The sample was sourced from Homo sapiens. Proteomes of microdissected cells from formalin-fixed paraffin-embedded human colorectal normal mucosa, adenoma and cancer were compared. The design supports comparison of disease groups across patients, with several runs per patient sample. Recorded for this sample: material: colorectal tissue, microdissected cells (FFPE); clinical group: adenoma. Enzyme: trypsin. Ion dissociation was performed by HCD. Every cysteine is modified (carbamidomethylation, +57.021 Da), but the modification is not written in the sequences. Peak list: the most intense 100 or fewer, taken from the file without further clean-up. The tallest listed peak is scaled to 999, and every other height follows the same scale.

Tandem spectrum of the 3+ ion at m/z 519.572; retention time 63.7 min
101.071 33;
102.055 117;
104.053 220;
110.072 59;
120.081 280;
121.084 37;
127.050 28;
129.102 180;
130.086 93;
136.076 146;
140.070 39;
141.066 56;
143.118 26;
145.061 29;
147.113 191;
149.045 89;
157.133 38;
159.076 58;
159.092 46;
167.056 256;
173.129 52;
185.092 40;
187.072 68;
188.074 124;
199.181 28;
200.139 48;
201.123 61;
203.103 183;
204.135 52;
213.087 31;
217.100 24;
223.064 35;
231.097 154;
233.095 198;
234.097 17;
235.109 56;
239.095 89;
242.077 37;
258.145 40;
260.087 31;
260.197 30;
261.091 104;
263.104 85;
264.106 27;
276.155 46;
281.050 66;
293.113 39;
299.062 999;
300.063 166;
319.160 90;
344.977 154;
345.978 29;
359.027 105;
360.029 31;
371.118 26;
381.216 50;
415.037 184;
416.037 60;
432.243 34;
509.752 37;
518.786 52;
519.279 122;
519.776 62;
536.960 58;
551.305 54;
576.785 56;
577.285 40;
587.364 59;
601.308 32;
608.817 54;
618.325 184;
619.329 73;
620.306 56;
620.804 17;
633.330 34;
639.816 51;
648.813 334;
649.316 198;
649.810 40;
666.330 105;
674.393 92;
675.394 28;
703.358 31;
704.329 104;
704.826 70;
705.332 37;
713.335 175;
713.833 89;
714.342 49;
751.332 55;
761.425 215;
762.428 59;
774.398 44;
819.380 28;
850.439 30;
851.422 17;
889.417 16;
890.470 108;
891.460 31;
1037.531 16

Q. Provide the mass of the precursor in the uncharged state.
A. Applying (m/z − 1.00728) × 3 yields 1555.694 Da.

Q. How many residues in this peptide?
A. 15 residues long.

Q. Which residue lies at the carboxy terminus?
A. That is lysine (K).

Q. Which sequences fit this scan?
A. MEGSDFESSGGRGLK [firm]

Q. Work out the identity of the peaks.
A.
- immonium E, 102.06
- immonium M, 104.05
- immonium F, 120.08
- immonium F+i, 121.08
- y1-H2O, 129.10
- y1-NH3, 130.09
- y1, 147.11
- a2, 233.10
- a2+i, 234.10
- int(GSD-H2O), 242.08
- int(GSD), 260.09
- y2, 260.20
- b2, 261.09
- y8(2+), 381.22
- y11(2+), 576.79
- y11(2+)+i, 577.29
- y6, 587.36
- y12(2+), 620.31
- y12(2+)+i, 620.80
- y13(2+), 648.81
- y13(2+)+i, 649.32
- y7, 674.39
- y7+i, 675.39
- y14-H2O(2+), 704.33
- y14-H2O(2+)+i, 704.83
- y14-H2O(2+)+2i, 705.33
- y14(2+), 713.34
- y14(2+)+i, 713.83
- y8, 761.43
- y8+i, 762.43
- y9, 890.47
- y10, 1037.53

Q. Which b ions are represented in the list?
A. b2.

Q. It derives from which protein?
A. Inhibitor of growth protein 5 (ING5, Q8WYH8), residues 115 to 129.